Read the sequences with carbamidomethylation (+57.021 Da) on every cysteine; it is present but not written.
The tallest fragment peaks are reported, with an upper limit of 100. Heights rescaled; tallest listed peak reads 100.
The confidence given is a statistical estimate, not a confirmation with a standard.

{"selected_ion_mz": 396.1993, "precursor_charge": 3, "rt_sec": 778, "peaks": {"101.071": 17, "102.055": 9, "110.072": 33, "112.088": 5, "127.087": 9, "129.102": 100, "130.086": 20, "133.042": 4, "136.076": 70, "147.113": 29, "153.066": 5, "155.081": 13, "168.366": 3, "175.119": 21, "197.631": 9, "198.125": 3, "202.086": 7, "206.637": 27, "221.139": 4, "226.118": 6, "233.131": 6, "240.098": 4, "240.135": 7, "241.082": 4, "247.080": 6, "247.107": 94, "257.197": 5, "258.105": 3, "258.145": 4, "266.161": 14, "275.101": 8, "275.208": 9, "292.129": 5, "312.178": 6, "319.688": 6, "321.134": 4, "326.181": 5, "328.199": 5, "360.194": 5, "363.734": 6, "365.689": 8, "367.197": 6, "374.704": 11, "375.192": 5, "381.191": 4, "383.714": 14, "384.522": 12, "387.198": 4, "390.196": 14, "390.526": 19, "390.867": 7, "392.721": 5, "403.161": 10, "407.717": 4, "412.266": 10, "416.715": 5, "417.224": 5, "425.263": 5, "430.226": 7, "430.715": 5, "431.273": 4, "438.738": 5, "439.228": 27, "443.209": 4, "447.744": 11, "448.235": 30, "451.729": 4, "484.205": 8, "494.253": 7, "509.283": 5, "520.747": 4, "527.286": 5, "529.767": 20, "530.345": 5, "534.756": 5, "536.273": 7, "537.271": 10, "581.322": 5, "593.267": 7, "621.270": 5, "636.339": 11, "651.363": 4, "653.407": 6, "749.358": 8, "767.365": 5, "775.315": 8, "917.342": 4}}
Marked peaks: [(101.071, "Imm-Q"), (102.055, "Imm-E"), (110.072, "Imm-H"), (129.102, "y1-H2O"), (130.086, "y1-NH3"), (136.076, "Imm-Y"), (147.113, "y1"), (198.125, "y3-NH3 2+"), (206.637, "y3 2+"), (240.135, "internal-EK-H2O"), (247.107, "a2"), (257.197, "y2-H2O"), (258.145, "internal-EK"), (266.161, "internal-HK"), (275.101, "b2"), (275.208, "y2"), (292.129, "internal-YQ"), (319.688, "y5-NH3 2+"), (328.199, "y5 2+"), (381.191, "internal-KDH"), (383.714, "y6-H2O 2+"), (390.196, "precursor-H2O 3+"), (390.526, "precursor-NH3 3+"), (392.721, "y6 2+"), (403.161, "b3"), (412.266, "y3"), (447.744, "y7-H2O 2+"), (448.235, "y7-NH3 2+"), (509.283, "y4-H2O"), (520.747, "b8 2+"), (527.286, "y4"), (529.767, "y8-NH3 2+"), (775.315, "b6")]
First choice: [-17.0265]-QYQEKDHKK
Probability: 99%
Modified residues: cyclisation to pyroglutamate on the N-terminus
Elemental formula: C52H79N15O17
Calculated monoisotopic mass: 1185.5778 Da
Cleavages seen: 7 of 8
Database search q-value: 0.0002
Protein: N-acetyltransferase domain-containing protein (Nat8f4, Q8CID2)
Location: 8-16
Neutral mass: 1185.576 Da

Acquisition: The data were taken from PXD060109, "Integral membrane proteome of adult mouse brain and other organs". The sample originates from Mus musculus. Experimental condition: genotype: wild type; material: intestine; extract: integral membrane fraction (carbonate-extracted); time: adult. The peptides come from proteins digested with trypsin.